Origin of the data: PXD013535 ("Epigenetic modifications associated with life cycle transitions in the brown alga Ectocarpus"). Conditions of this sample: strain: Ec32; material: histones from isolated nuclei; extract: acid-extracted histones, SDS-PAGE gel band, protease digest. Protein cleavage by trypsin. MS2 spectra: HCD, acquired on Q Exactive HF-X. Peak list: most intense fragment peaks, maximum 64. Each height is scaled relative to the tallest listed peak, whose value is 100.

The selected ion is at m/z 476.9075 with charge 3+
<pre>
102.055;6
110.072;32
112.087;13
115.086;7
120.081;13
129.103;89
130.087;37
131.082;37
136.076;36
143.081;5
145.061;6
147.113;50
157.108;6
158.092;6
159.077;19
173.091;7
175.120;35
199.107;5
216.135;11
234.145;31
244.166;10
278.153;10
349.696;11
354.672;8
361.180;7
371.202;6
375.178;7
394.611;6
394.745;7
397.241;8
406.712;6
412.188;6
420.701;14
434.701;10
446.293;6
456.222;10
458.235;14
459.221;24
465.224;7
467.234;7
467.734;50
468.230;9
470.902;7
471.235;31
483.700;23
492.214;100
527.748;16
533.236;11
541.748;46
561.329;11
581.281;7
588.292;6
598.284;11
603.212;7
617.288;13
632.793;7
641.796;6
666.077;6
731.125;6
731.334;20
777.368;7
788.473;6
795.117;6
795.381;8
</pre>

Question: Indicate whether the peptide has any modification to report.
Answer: The answer is no.

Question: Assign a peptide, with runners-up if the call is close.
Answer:
#1 TTREENHDVISK - 99%

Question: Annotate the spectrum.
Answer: 102.055: immonium E, 110.072: immonium H, 112.087: immonium R-NH3, 129.103: y(1)-H2O+, 130.087: y(1)-NH3+, 147.113: y(1)+, 216.135: y(2)-H2O+, 234.145: y(2)+, 349.696: y(6)++, 406.712: y(7)++, 434.701: b(7)++, 446.293: y(4)+, 470.902: p-H2O+++, 471.235: y(8)++, 483.700: b(8)-NH3++, 492.214: b(8)++, 533.236: b(9)-NH3++, 541.748: b(9)++, 561.329: y(5)+, 598.284: b(10)++, 617.288: b(5)+, 632.793: b(11)-H2O++, 641.796: b(11)++, 731.334: b(6)+